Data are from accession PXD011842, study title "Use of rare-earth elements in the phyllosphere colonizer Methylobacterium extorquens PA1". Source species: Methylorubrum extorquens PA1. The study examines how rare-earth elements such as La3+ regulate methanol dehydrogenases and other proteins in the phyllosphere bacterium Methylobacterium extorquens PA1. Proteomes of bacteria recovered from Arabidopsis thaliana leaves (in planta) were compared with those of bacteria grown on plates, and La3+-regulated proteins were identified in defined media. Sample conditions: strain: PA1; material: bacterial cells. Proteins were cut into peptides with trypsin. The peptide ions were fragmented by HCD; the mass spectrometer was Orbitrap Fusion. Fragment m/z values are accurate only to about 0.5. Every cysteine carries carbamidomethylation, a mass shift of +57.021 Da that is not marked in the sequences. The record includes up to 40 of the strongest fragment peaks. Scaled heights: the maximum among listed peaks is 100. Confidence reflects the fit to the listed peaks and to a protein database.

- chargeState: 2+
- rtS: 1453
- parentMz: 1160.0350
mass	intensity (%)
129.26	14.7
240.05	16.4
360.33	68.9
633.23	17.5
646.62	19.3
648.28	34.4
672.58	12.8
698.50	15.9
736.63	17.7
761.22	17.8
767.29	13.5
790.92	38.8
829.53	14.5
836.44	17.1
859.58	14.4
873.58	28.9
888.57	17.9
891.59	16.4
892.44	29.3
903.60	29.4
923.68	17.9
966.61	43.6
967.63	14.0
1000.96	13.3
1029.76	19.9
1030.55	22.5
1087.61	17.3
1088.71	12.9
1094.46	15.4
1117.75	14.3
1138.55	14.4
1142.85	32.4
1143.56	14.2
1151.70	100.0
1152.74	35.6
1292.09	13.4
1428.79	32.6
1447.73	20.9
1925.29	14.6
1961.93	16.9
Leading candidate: KQFAESVGENTVHGSDSADNAR, 90%
Error: +1.3 ppm | Share of listed intensity explained: 19% | Bond coverage: 5 of 21 | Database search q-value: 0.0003 | From protein: Nucleoside diphosphate kinase (ndk, A9W4A4) | Taxon: Methylorubrum extorquens | Observed mass: 2318.055 Da | Residues the ladder does not order: K1-E9, N10-V12, G14-D16, S17-D19, N20-R22
Peak labels:
b2-NH3	240.05
y3	360.33
y6	633.23
y13²⁺	672.58
b8-H2O	829.53
y9	892.44
y10	1029.76